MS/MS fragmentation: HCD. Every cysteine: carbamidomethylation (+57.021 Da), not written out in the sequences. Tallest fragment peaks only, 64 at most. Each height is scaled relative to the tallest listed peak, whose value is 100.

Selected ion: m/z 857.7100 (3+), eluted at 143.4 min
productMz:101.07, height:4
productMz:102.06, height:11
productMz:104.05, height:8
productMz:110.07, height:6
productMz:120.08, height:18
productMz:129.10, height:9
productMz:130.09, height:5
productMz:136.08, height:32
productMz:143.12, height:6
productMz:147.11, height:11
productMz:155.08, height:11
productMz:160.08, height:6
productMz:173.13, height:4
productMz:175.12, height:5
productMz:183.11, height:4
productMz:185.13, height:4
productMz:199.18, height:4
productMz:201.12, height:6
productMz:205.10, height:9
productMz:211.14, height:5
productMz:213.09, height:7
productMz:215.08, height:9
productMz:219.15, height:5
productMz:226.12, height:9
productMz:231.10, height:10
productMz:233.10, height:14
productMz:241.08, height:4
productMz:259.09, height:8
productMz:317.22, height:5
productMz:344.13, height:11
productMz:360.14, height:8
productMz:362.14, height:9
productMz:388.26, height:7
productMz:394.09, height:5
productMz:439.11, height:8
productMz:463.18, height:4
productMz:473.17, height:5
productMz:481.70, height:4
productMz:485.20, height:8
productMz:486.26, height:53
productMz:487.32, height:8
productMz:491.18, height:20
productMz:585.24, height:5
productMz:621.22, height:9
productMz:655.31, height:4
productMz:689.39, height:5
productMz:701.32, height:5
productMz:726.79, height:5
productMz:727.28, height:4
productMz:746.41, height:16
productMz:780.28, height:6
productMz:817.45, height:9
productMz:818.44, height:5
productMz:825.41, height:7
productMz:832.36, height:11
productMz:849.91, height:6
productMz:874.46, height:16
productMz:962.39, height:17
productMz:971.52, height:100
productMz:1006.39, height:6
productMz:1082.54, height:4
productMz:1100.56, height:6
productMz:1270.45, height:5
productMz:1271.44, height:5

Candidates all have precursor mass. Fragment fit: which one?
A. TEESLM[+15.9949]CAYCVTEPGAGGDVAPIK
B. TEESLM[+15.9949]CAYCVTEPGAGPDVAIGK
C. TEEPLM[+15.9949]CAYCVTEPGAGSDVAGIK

Select C (TEEPLM[+15.9949]CAYCVTEPGAGSDVAGIK).

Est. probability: 90%
Assignments:
147.11	y(1)
317.22	y(3)
388.26	y(4)
487.32	y(5)
689.39	y(7)
746.41	y(8)
817.45	y(9)
874.46	y(10)
971.52	y(11)
486.26	y(11) 2+
1100.56	y(12)
231.10	b(2)
360.14	b(3)
129.10	y(1)-H2O
130.09	y(1)-NH3
1082.54	y(12)-H2O
213.09	b(2)-H2O
155.08	internal PG
173.13	internal VT-CO
183.11	internal VT-H2O
201.12	internal VT
211.14	internal PL
226.12	internal PGA
241.08	internal EE-H2O
259.09	internal EE
485.20	internal PGAGSD
102.06	E immonium
104.05	M immonium
136.08	Y immonium